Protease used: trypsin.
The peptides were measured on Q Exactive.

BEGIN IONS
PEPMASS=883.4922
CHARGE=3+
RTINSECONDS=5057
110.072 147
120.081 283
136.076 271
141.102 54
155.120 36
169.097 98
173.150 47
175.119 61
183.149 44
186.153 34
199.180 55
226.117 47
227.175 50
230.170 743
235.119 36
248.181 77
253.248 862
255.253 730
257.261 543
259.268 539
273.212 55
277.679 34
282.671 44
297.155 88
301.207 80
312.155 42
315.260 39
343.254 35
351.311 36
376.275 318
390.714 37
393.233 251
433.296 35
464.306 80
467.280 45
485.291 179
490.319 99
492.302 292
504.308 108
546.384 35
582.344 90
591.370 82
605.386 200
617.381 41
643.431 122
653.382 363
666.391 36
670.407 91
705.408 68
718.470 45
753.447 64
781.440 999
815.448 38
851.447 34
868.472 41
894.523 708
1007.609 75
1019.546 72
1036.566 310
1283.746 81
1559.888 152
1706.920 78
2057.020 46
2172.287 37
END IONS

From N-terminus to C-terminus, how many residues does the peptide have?
20 amino acid residues.

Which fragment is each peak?
376.275 y1+
490.319 y2+
591.370 y3+
705.408 y4+
868.472 y5+
1036.566 y7+
301.207 b1+
485.291 b3+
582.344 b4+
653.382 b5+
781.440 b6+
894.523 b7+
1007.609 b8+
851.447 y5-NH3+
467.280 b3-H2O+
273.212 a1+
753.447 a6+
297.155 internal-PAQ
136.076 Y immonium
230.170 whole tag

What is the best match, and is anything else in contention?
1. (+229.16)-APSPAQLILESYIPAYNTNK(+229.16) (0.99)